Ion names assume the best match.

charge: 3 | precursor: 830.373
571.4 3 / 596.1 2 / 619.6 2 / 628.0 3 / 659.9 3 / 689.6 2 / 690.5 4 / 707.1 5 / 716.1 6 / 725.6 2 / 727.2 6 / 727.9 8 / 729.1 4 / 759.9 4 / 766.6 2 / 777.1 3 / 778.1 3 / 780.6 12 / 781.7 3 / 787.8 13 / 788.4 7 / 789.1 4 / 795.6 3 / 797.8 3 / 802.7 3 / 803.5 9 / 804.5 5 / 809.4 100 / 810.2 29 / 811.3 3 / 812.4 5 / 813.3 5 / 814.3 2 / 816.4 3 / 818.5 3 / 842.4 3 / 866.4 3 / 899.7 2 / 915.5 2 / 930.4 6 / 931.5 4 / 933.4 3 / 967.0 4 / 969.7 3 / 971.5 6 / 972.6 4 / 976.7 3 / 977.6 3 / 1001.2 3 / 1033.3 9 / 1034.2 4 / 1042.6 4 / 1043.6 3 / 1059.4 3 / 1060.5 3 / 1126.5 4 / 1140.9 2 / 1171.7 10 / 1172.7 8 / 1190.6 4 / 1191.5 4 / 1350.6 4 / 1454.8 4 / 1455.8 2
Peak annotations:
b5: 571.4
y11²⁺: 659.9
y13²⁺: 759.9
b14²⁺: 780.6
b15²⁺: 809.4
y6: 816.4
y8: 930.4
y8 M+1: 931.5
b9: 971.5
b9 M+1: 972.6
b19²⁺: 1033.3
b10: 1042.6
b10 M+1: 1043.6
y9: 1059.4
b11: 1171.7
b11 M+1: 1172.7
y10: 1190.6
ID: IRTAETGLEAEKMEGGM(+15.99)EDM(+15.99)MK
Confidence: 35%
Other candidates: IRTAETGLEAEKMEGGM(+15.99)EDMM(+15.99)K (confidence 35%); IRTAETGLEAEKMEGGMEDM(+15.99)M(+15.99)K (confidence 25%)
Too few site-determining ions to place the modification firmly.

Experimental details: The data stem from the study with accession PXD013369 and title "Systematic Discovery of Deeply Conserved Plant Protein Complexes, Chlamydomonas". The sample was sourced from Chlamydomonas reinhardtii. Recorded for this sample: run type: fraction series; strain: UTEX 2337 (cell wall-less); material: whole cells; extract: nuclear extract (CelLytic PN kit); method: size exclusion fractionation (BioSep-SEC-s4000), Orbitrap Fusion; fraction: 27. The proteins underwent trypsin digestion. Fragments were measured at unit resolution, so match them within 0.5 m/z.